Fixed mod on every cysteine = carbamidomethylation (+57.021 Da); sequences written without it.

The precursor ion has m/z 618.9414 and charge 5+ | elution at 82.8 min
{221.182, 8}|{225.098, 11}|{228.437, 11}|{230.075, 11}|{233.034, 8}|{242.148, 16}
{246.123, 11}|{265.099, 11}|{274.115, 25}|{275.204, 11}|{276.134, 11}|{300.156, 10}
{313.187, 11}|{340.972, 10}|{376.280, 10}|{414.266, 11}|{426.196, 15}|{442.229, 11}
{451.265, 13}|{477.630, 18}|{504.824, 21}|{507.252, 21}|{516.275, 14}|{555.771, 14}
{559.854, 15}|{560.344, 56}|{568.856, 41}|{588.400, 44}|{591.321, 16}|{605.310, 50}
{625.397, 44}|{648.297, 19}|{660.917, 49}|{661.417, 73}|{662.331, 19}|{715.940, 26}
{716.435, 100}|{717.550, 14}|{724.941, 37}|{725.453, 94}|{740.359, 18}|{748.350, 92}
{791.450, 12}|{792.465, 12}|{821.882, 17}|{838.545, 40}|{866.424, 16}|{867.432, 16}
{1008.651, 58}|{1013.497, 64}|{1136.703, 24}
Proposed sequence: IADSKDHVFPVNDGFQALQGIIHSILKK
P(correct): 99%
PTMs: none
Chemical formula: C141H224N38O40
Calculated mass: 3089.6662 Da
Matched intensity: 81%
Cleavages seen: 16 of 27
Protein: Anthrax toxin receptor 1 (ANTXR1, Q9H6X2)
Residues: 191-218
Explained peaks: 225.098: internal-HS; 230.075: internal-ND; 242.148: internal-LQ; 275.204: y2; 300.156: b3; 426.196: internal-PVND; 451.265: internal-IIHS; 504.824: y9^2; 507.252: b9^2; 555.771: b10^2; 559.854: y10-H2O^2; 560.344: y10-NH3^2; 568.856: y10^2; 588.400: y5; 605.310: b11^2; 625.397: y11^2; 660.917: y12^2; 661.417: y12^2 13C; 662.331: b12^2; 715.940: y13-H2O^2; 716.435: y13-NH3^2; 724.941: y13^2; 725.453: y6; 748.350: b14^2; 821.882: b15^2; 838.545: y7; 866.424: b8; 867.432: b8 13C; 1008.651: y9; 1013.497: b9; 1136.703: y10

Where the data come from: Source organism: Homo sapiens. Digestion: trypsin. Fragmentation by HCD.